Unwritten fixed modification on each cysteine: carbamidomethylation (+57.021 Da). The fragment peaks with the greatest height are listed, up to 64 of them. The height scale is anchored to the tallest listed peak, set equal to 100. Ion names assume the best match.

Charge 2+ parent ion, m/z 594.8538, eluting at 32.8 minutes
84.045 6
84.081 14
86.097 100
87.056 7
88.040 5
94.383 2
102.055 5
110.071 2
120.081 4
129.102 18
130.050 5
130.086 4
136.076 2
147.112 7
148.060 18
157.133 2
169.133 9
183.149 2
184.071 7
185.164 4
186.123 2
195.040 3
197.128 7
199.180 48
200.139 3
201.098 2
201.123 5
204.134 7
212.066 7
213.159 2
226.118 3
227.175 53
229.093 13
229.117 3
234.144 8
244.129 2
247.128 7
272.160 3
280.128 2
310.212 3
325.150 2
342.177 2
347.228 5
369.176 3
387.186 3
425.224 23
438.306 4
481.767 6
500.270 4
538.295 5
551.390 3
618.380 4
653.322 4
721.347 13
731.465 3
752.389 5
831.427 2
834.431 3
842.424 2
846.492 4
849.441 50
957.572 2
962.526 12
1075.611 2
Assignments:
y1 +K 147.112
y2 +G 204.134
y6 653.322
y7 +V 752.389
y8 +P 849.441
y8++ 425.224
y9 +L 962.526
y9++ 481.767
y10 +L 1075.611
b2 +LL 227.175
y1-H2O 129.102
y1-NH3 130.086
y2-H2O 186.123
y8-H2O 831.427
a2 199.180
internal-PV-CO 169.133
internal-PV 197.128
internal-LPV 310.212
immonium K-NH3 84.081
immonium L/I 86.097
immonium N 87.056
Best hit: LLLPVDNVVGK plus a sodium ion in place of a proton (+21.982 Da), site not determined
Estimated probability: 90%
Next best: nothing close
From protein: Phosphoglycerate kinase (pgk, A3DBQ0)
Position in protein: 264-274

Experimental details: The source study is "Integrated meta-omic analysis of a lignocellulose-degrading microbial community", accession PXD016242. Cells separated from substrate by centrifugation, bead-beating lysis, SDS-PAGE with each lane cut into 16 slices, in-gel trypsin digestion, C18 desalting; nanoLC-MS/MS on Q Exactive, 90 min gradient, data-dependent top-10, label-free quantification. The sample: organism: SEM1b microbial consortium (Ruminiclostridium thermocellum, Coprothermobacter proteolyticus, Methanothermobacter thermautotrophicus and others); material: cells from culture; medium: spruce cellulose medium; time: 13 h. Peptides were generated by digestion with trypsin. Tandem mass spectra were obtained on Q Exactive by means of HCD fragmentation.